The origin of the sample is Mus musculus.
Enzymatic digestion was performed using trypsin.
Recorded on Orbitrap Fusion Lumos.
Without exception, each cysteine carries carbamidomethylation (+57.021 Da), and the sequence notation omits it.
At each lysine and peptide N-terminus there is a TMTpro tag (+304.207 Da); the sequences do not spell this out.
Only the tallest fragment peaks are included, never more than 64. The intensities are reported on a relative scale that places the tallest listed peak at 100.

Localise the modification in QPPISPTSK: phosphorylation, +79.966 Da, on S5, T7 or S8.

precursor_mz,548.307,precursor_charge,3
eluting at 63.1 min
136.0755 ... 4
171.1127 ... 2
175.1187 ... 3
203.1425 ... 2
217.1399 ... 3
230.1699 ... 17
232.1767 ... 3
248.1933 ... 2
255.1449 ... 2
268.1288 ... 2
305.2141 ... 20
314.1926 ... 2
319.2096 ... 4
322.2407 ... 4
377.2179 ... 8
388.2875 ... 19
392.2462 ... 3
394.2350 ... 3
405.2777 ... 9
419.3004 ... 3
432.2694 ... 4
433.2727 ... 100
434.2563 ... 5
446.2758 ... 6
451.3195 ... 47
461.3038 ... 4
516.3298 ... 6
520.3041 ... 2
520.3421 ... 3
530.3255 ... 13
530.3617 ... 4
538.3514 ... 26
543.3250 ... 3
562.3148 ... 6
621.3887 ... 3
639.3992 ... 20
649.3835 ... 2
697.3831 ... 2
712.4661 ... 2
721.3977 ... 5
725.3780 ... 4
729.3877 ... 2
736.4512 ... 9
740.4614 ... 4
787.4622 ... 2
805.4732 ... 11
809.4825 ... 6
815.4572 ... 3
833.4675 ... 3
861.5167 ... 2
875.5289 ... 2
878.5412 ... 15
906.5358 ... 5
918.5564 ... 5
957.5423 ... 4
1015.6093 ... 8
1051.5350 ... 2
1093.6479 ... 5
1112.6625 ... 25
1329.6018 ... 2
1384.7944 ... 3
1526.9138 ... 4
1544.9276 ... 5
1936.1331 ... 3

Localized to S5: QPPIS[+79.9663]PTSK. With the modification on S5 there is a fit to y3 at 639.3992 and y4 at 736.4512; with it on T7 there is not. What is seen for y2 at 538.3514, y3 at 639.3992 and y4 at 736.4512 fits S5 and does not fit S8.

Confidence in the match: firm
Matched peaks: cleaved tag 305.2141 | a1 405.2777 | b1 433.2727 | y1 451.3195 | y2-H2O 520.3421 | b2 530.3255 | y2 538.3514 | y3-H2O 621.3887 | y3 639.3992 | a4 712.4661 | y4 736.4512 | b4 740.4614 | y5-H3PO4 805.4732 | b5-H3PO4 809.4825 | b6-H3PO4 906.5358 | y6-H3PO4 918.5564 | y7-H3PO4 1015.6093 | y8-H3PO4 1112.6625